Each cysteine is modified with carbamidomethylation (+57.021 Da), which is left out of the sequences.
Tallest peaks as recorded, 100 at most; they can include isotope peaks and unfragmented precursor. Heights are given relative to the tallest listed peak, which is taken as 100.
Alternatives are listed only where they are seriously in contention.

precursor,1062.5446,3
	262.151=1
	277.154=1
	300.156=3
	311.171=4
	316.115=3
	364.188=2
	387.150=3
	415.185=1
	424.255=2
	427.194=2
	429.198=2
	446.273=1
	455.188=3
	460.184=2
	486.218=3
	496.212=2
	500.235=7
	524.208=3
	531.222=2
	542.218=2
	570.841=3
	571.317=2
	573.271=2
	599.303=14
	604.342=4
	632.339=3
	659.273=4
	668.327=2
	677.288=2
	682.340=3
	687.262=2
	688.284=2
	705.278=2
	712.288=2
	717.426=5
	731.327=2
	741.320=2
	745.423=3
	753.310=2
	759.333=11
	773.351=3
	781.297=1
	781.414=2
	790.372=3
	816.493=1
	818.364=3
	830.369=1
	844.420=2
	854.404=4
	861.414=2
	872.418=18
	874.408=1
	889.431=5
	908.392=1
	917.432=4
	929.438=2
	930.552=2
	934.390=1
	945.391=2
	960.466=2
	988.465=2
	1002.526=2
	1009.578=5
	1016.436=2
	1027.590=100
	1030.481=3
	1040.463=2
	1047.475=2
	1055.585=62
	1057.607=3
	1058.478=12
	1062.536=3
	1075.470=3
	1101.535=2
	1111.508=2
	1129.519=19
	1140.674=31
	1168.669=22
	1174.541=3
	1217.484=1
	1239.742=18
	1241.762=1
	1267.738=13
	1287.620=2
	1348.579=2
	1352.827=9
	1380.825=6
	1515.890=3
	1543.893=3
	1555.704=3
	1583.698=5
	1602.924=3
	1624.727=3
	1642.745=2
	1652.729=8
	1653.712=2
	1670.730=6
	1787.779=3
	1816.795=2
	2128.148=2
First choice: unassigned
Precursor neutral mass: 3184.612 Da

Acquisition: Sample: Arabidopsis thaliana. Sample conditions: strain: Col-0; material: root; treatment: biotin 150 µM, 1 h; extract: streptavidin pull-down of biotinylated proteins. The peptides come from proteins digested with trypsin. The mass spectrometer used for acquisition was Q Exactive HF. Fragment m/z values are singly charged equivalents where a charge could be assigned, and as recorded otherwise.